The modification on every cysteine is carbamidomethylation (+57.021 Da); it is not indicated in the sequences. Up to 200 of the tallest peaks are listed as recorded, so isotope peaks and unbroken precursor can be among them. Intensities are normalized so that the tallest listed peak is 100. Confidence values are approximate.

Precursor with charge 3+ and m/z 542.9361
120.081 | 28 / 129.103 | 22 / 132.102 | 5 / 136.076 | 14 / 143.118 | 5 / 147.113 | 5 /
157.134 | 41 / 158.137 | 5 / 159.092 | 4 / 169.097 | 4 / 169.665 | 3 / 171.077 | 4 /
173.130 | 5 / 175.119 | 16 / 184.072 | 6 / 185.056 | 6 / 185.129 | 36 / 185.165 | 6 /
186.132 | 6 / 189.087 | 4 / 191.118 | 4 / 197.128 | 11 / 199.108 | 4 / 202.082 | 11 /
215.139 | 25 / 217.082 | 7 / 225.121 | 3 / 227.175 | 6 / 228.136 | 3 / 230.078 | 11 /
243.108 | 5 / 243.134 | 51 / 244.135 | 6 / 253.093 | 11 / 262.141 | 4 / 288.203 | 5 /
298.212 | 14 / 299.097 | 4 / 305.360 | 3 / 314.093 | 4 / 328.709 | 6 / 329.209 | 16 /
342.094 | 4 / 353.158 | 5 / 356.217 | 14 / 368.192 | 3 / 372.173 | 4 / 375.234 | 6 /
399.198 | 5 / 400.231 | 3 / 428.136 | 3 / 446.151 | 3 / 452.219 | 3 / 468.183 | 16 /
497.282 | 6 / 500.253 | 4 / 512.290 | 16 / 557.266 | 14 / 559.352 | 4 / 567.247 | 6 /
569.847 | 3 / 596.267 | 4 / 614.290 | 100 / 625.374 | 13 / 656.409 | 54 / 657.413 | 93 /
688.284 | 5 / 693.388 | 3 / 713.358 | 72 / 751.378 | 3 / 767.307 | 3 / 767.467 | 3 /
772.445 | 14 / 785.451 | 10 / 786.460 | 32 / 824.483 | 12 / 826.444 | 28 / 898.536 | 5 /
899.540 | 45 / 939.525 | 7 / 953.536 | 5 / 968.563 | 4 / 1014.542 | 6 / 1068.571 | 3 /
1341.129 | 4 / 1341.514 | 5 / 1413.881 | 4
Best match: NDSELELLVGGTHDK (prob. 99%)
Molecular formula: C68H111N19O27
Share of listed intensity explained: 29%
Cleavages seen: 12 of 14
Order taken from the database: N1-D2, S3-E4
Assignments:
y1-H2O 129.10
y1 147.11
a2 202.08
b2 230.08
y2 262.14
b3-H2O 299.10
int(GGTH) 353.16
int(LEL) 356.22
y3 399.20
b4-H2O 428.14
b4 446.15
y4 500.25
y5 557.27
y6 614.29
b6 688.28
y7 713.36
y8 826.44
y9 939.53
y10 1068.57

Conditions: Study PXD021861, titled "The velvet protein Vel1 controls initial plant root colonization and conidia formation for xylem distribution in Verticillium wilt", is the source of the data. The sample was sourced from Verticillium dahliae JR2. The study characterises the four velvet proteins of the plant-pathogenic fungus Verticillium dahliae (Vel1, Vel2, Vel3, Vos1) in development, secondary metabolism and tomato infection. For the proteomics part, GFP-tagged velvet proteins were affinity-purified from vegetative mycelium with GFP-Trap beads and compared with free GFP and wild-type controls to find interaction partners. Sample conditions: strain: JR2; material: mycelium; medium: potato dextrose medium; time: 72 h growth; extract: GFP-Trap affinity pull-down. Digested with trypsin. Analysis was carried out on Q Exactive HF. Fragments with a clear isotope pattern were recalculated as singly charged ions.